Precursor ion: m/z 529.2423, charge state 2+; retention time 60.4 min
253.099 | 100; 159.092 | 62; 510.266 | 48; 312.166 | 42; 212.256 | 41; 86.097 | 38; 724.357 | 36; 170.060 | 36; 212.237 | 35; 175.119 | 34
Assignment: WM(ox)VDAYTR
P(correct): 90%
Modifications: oxidation on M2
Mass error: +0.2 ppm
Bond coverage: 3 of 7
Residues whose order the peaks leave open: W1-M2, V3-D4, A5-T7
Marked peaks:
m/z 175.12: y1+ +R
m/z 510.27: y4+ +AYT
m/z 724.36: y6+ +VD
m/z 159.09: Imm-W

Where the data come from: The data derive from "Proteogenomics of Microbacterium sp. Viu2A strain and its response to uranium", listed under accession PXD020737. The sample originates from Microbacterium sp. Experimental condition: strain: Viu2A. Protein digestion was performed with trypsin. Acquired on Q Exactive HF.